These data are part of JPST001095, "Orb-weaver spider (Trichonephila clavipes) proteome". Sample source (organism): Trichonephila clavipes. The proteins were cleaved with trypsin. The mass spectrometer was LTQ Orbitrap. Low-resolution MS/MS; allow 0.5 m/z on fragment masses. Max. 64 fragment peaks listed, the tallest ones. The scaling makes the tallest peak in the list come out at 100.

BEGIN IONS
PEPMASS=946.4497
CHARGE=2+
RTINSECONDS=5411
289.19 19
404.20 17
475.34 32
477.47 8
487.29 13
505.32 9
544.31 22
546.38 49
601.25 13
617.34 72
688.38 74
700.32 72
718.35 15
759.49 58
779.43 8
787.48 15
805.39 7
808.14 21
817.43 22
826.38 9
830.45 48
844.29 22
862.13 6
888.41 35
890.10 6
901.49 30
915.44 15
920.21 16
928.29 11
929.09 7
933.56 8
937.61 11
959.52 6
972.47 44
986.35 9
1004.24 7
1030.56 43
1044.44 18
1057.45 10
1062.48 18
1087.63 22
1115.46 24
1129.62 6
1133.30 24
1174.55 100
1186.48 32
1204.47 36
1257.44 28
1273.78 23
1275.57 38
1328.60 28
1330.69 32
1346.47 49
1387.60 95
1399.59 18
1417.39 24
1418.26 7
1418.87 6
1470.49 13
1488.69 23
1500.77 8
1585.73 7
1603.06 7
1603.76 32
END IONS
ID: GGYGGLGGGSEAVAAAAAADGGR
Match confidence: 0.40
Alternative assignments: GGYGGLGGGSEAAVAAAAADGGR (0.35)
Precursor neutral mass: 1890.885 Da
What each peak is (first sequence):
ion	m/z
y3	289.19
y4	404.20
y5	475.34
a6	477.47
b6-H2O	487.29
b6	505.32
b7-H2O	544.31
y6	546.38
b8-H2O	601.25
y7	617.34
y8	688.38
y9	759.49
y19²⁺	779.43
y20²⁺	808.14
y10	830.45
precursor-H2O²⁺	937.61
b13-H2O	1044.44
b13	1062.48
b14-H2O	1115.46
y13	1129.62
b15	1204.47
y15	1273.78
b16	1275.57
b17-H2O	1328.60
y16	1330.69
b17	1346.47
y17	1387.60
b18-H2O	1399.59
b19	1488.69
y18	1500.77
b20-H2O	1585.73
b20	1603.76